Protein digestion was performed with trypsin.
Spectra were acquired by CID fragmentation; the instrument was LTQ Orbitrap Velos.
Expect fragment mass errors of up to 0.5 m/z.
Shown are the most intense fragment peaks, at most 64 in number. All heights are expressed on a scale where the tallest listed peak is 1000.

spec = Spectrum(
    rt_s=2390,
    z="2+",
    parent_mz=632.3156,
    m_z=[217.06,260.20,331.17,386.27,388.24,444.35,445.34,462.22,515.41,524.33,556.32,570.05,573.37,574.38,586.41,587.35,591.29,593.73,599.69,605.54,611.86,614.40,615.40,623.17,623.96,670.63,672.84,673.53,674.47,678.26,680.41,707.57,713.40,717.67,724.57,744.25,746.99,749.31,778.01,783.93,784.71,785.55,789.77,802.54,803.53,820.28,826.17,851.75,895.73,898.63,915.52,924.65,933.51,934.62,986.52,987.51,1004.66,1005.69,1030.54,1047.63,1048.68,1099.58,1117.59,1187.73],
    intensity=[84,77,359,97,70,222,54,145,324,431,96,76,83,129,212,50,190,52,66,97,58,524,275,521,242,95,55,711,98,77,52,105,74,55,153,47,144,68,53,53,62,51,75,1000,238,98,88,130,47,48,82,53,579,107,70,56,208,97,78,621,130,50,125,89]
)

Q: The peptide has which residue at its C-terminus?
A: K = lysine.

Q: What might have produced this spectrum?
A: SENMESAALALK
P(correct): 0.99

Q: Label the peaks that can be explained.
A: 217.06 b2, 260.20 y2, 331.17 b3, 444.35 y4, 462.22 b4, 515.41 y5, 524.33 y10(2+), 573.37 b5-H2O, 574.38 b5-NH3, 586.41 y6, 587.35 y6 isotope, 591.29 b5, 623.17 parent-H2O(2+), 673.53 y7, 674.47 y7 isotope, 678.26 b6, 749.31 b7, 802.54 y8, 803.53 y8 isotope, 820.28 b8, 915.52 y9-H2O or b9-H2O, 933.51 y9, 934.62 y9 isotope, 986.52 b10-H2O, 1030.54 y10-NH3, 1047.63 y10, 1048.68 y10 isotope, 1099.58 b11-H2O, 1117.59 b11

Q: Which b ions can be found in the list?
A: b2, b3, b4, b5, b6, b7, b8 and b11.